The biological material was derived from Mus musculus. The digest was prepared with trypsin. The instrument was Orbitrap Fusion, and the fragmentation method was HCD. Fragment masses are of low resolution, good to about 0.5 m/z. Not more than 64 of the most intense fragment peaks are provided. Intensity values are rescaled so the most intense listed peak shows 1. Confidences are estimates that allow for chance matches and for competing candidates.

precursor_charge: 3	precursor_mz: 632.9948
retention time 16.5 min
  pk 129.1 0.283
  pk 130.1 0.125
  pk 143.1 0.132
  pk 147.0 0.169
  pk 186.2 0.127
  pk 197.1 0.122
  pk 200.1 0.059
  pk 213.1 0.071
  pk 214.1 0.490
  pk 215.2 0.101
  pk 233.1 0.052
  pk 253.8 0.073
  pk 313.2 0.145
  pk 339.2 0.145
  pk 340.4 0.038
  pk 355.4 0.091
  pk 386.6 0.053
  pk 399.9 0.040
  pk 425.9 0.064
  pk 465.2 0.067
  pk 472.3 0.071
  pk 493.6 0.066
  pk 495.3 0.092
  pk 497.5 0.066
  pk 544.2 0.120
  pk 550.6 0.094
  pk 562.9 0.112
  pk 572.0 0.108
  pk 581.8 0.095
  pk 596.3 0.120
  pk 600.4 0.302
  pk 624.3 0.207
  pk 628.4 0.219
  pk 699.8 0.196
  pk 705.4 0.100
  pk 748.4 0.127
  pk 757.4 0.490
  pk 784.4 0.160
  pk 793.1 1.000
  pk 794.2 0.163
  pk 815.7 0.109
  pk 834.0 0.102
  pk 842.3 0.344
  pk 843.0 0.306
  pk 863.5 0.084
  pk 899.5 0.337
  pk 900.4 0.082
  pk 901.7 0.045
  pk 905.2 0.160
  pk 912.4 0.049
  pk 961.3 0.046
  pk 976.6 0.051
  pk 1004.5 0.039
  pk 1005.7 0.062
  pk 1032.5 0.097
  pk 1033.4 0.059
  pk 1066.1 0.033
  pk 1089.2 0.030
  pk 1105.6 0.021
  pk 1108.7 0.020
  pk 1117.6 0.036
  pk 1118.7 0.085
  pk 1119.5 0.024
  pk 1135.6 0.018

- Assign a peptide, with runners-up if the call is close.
  VNVADEVQRNMGSPRPK (confidence 0.99)

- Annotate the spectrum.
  {"793.1": "y14 2+", "214.1": "b2", "757.4": "y13 2+", "842.3": "y15 2+", "899.5": "y16 2+", "600.4": "y16 3+ or a6", "129.1": "y1-H2O", "628.4": "b6", "624.3": "y6-NH3", "699.8": "y12 2+", "147.0": "y1", "313.2": "b3", "748.4": "y13-H2O 2+", "186.2": "a2", "197.1": "b2-NH3"}